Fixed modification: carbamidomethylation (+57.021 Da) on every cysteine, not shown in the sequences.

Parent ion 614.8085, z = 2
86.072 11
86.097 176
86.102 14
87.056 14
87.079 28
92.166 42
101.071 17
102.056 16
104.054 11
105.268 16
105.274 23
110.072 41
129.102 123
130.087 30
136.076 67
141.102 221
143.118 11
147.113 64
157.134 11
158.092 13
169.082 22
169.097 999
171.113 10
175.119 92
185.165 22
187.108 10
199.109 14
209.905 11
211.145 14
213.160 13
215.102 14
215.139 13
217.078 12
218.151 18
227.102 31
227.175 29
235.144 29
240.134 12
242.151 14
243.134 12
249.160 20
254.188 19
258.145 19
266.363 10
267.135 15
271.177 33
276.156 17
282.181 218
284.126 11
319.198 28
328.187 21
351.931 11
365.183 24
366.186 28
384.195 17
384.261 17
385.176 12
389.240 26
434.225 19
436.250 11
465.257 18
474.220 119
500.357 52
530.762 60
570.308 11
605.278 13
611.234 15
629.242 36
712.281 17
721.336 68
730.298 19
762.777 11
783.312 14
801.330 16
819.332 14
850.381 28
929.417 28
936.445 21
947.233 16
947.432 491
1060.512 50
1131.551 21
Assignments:
* 147.113 = y1 +K
* 218.151 = y2 +A
* 319.198 = y3 +T
* 434.225 = y4 +D
* 721.336 = y7 +GTE
* 850.381 = y8 +E
* 947.432 = y9 +P
* 474.220 = y9^2
* 1060.512 = y10 +L
* 530.762 = y10^2
* 1131.551 = y11 +A
* 169.097 = b2 +PA
* 282.181 = b3 +L
* 129.102 = y1-18
* 130.087 = y1-17
* 929.417 = y9-18
* 141.102 = a2
* 254.188 = a3
* 199.109 = internal-PE-28
* 211.145 = internal-LP
* 227.102 = internal-PE
* 284.126 = internal-PEG
* 629.242 = internal-PEGTED
* 86.097 = imm(L/I)
* 102.056 = imm(E)
Ranking: {"PALPEGTEDTAK": "near certain"}
Modified residues: none; Monoisotopic mass: 1227.5983 Da; Precursor mass error: +3.4 ppm; Species: Mus musculus; Precursor neutral mass: 1227.602 Da; Stretches of unproven order: G6-E8

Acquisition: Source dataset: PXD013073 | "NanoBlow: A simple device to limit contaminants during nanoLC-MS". organism=Mus musculus. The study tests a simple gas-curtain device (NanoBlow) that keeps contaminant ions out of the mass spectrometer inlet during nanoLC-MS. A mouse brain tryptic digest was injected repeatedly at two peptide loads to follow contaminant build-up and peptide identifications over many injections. Experimental condition: material: brain tryptic digest; dose: 100 ng peptide injected. Digestion was done with trypsin. Setup: Q Exactive, HCD.